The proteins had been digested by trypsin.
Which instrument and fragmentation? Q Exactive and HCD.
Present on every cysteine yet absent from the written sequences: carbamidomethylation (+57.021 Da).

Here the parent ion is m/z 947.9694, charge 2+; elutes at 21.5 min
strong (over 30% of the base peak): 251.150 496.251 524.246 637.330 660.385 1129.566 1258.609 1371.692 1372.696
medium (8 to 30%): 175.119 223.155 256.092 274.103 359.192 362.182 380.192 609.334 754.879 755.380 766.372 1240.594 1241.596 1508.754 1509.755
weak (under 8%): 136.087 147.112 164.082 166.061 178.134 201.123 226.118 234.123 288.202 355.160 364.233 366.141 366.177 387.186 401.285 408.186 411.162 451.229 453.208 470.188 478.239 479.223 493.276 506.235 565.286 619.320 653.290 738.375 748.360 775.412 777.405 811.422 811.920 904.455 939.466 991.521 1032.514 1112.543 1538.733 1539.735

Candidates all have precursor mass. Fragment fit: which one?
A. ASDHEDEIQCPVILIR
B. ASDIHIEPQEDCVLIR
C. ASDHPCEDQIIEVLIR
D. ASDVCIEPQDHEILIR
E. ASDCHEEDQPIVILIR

The answer is B. Matched b and y ions by option: 6 for A, 19 for B, 6 for C, 5 for D and 5 for E.

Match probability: 0.99
Annotation:
ion	m/z
y1	175.119
internal IH-CO	223.155
internal PQ	226.118
internal IH	251.150
b3-H2O	256.092
b3	274.103
y2	288.202
internal EPQ	355.160
a4	359.192
internal HIE-H2O	362.182
internal IHI	364.233
internal DIH	366.177
internal HIE	380.192
b4	387.186
y3	401.285
internal SDIH	453.208
internal PQED	470.188
internal IHIE	493.276
a5	496.251
b5-H2O	506.235
b5	524.246
y9^2+	565.286
a6	609.334
b6-H2O	619.320
b6	637.330
y5	660.385
a7	738.375
b7-H2O	748.360
y12^2+	754.879
y12^2+ isotope	755.380
b7	766.372
y6	775.412
y13^2+	811.422
y13^2+ isotope	811.920
y7	904.455
y8	1032.514
y9-NH3	1112.543
y9	1129.566
y10-H2O	1240.594
y10-H2O isotope	1241.596
y10	1258.609
y11	1371.692
y11 isotope	1372.696
y12	1508.754
y12 isotope	1509.755